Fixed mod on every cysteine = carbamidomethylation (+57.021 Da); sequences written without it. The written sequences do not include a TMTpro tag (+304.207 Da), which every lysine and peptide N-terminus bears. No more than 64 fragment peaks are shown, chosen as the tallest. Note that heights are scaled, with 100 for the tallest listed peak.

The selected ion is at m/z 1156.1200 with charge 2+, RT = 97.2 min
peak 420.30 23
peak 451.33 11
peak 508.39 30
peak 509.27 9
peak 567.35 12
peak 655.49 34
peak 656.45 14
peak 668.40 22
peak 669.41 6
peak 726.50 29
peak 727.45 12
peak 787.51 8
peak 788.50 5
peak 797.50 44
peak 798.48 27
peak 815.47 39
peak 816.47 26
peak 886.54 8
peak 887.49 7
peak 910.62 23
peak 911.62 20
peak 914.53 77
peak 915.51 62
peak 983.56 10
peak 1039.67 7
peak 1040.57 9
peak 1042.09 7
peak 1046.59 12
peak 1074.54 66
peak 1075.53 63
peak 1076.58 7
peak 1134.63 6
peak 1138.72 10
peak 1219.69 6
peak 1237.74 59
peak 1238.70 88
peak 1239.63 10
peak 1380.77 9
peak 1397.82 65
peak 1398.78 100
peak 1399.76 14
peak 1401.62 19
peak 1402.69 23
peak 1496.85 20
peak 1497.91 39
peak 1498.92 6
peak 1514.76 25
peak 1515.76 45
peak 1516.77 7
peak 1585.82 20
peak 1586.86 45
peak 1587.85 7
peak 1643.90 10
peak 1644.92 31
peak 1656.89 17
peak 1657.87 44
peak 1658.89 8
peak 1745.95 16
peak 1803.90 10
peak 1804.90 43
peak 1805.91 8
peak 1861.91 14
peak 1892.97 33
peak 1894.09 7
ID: DFTFVCPTEIAAFGK
Conf.: firm, 99%
Alternatives: none found
Theoretical neutral mass: 2310.2215 Da
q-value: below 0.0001
Neutral mass: 2310.225 Da
Order not fixed by the main ion series: P7-T8
Identified fragments: b1 = 420.30, y1 = 451.33, y2 = 508.39, y2 13C = 509.27, b2 = 567.35, y3 = 655.49, y3 13C = 656.45, b3 = 668.40, b3 13C = 669.41, y4 = 726.50, y4 13C = 727.45, a4 = 787.51, y5 = 797.50, y5 13C = 798.48, b4 = 815.47, b4 13C = 816.47, a5 = 886.54, y6 = 910.62, b5 = 914.53, y7 = 1039.67, a6 = 1046.59, b6 = 1074.54, y9-H2O = 1219.69, y9 = 1237.74, y10-NH3 = 1380.77, y10 = 1397.82, b9 = 1401.62, y11 = 1496.85, b10 = 1514.76, b11 = 1585.82, y12 = 1643.90, b12 = 1656.89, b13 = 1803.90

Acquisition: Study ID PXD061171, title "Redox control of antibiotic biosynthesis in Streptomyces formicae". The biological source of the sample is Streptomyces formicae. Recorded for this sample: material: whole-cell biomass; medium: SFM agar; time: 5 days growth. Enzyme used for proteolysis: trypsin. The fragmentation method was CID, and the measurements were made on Orbitrap Eclipse. Fragments were measured at unit resolution, so match them within 0.5 m/z.